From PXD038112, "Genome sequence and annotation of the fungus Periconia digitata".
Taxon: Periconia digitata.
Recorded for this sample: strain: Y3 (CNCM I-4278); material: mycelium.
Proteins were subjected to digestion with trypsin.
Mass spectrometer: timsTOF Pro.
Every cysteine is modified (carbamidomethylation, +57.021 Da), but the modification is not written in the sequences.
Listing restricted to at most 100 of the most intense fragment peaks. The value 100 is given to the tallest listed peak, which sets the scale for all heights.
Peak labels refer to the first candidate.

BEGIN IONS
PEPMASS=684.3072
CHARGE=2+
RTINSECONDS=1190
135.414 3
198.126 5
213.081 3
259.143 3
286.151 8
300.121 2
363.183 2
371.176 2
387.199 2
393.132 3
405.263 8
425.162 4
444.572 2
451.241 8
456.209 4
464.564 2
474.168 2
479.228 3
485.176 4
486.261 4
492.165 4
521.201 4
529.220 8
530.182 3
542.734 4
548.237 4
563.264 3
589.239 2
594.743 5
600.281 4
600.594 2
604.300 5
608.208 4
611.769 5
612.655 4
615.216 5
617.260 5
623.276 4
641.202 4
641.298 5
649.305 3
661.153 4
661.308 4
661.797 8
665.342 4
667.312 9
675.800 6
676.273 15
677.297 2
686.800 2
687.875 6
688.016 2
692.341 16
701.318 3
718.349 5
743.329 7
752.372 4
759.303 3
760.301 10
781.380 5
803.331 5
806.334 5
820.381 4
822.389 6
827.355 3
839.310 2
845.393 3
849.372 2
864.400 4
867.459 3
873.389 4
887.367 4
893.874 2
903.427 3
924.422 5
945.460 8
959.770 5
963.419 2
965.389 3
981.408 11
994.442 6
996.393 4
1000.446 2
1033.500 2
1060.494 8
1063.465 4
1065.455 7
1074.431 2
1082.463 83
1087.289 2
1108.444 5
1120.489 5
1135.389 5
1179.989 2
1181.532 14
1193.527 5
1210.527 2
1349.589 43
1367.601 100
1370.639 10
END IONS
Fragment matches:
363.183	y3 +ESK
692.341	y6 +TID
981.408	y8 +CE
1082.463	y9 +T
1181.532	y10 +V
286.151	b2 +WV
387.199	b3 +T
676.273	b5 +CE
963.419	y8-H2O
1065.455	y9-NH3
529.220	b4-H2O
759.303	b6-H2O
675.800	precursor-NH3++
1367.601	precursor
Peptide matches:
1) WVTCETIDESK [95%]
Mods: only the fixed ones; Elemental formula: C58H90N14O22S; Precursor error: -5.6 ppm; Share of listed intensity explained: 42%; Backbone bonds with an ion: 5 of 10; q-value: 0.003; Protein match: Uncharacterized protein (PDIGIT_LOCUS9452, A0A9W4UIK0); Protein's organism: Periconia digitata; Order not shown by the fragments: C4-E5, T6-D8, E9-K11